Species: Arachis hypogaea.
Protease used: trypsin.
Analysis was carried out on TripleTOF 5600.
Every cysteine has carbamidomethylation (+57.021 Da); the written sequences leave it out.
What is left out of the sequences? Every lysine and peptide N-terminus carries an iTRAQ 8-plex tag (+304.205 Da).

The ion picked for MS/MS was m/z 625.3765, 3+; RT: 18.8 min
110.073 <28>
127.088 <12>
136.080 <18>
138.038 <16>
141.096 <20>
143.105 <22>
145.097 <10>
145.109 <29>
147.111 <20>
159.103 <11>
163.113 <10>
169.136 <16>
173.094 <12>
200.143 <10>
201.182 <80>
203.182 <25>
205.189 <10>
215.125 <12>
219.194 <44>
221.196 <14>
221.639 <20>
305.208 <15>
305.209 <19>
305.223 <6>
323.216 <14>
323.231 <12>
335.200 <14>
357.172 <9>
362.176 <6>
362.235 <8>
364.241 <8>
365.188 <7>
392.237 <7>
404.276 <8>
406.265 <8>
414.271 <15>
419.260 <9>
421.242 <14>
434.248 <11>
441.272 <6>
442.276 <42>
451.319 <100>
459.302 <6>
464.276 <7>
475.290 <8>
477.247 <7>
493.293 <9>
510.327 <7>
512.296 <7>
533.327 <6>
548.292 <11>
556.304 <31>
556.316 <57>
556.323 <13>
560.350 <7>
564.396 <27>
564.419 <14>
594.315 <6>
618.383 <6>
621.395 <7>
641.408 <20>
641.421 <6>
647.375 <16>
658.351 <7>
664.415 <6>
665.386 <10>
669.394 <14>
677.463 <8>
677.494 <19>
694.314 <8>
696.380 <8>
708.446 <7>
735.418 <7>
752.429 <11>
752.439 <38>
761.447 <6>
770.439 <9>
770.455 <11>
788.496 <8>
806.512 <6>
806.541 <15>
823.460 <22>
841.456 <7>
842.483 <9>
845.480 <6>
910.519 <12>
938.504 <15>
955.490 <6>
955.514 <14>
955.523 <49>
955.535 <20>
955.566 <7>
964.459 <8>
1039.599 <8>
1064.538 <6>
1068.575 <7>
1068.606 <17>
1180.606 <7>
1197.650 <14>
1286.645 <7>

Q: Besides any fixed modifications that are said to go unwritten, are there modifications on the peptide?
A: No modifications to list.

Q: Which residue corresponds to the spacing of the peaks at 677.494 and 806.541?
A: They sit 129.047 apart, and that matches glutamate (E) (residue mass 129.043).

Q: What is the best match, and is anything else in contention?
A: HNITANIELIK [99%]

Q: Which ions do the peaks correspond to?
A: 451.319 [y1], 564.396 [y2], 677.494 [y3], 806.541 [y4], 442.276 [b1], 221.639 [b1 2+], 556.316 [b2], 669.394 [b3], 335.200 [b3 2+], 770.439 [b4], 421.242 [b5 2+], 955.523 [b6], 1068.606 [b7], 1197.650 [b8], 752.439 [b4-H2O], 823.460 [b5-H2O], 938.504 [b6-NH3], 1180.606 [b8-NH3], 414.271 [a1], 641.408 [a3], 110.073 [imm(H)], 305.209 [intact tag]

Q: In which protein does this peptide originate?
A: Enoyl reductase (ER) domain-containing protein (Ahy_B03g063593, A0A444ZXU4), residues 311 to 321; it is shared, with other genes numbering 1.

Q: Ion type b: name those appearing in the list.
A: b1, b2, b3, b4, b5, b6, b7 and b8.

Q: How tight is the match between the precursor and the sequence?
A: Since the calculated m/z is 625.3822, the error works out to -9.1 ppm.

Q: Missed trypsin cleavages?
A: Missed sites: 0.